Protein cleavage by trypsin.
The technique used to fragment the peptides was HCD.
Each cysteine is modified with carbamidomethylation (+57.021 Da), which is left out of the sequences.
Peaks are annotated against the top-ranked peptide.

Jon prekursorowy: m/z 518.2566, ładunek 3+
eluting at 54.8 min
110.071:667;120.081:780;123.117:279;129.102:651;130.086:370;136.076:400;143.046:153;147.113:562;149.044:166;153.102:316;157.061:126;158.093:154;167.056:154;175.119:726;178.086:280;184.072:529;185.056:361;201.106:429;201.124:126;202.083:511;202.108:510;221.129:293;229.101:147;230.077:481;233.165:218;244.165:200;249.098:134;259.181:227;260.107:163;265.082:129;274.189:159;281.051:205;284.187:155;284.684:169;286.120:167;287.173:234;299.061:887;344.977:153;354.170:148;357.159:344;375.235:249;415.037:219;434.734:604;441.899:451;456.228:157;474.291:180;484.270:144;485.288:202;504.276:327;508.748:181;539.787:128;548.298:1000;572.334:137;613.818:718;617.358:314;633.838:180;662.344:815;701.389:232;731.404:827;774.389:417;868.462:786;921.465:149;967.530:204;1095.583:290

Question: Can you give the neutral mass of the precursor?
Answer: 1551.748 Da, the result of (m/z minus 1.00728) times 3.

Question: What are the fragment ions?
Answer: 175.119 -> y1 +R | 375.235 -> y3 +SL | 504.276 -> y4 +E | 617.358 -> y5 +I | 731.404 -> y6 +N | 868.462 -> y7 +H | 434.734 -> y7^2 | 967.530 -> y8 +V | 484.270 -> y8^2 | 1095.583 -> y10 +GA | 548.298 -> y10^2 | 613.818 -> y11^2 +M | 662.344 -> y12^2 +P | 441.899 -> y12^3 | 230.077 -> b2 +ND | 158.093 -> y1-NH3 | 539.787 -> y10-NH3^2 | 202.083 -> a2 | 201.106 -> internal PM-CO | 201.124 -> internal SL | 229.101 -> internal PM | 260.107 -> internal MGA | 286.120 -> internal PMG | 357.159 -> internal PMGA | 456.228 -> internal PMGAV | 110.071 -> immonium H

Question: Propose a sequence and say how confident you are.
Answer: {"NDPMGAVHNIESLR": 0.99}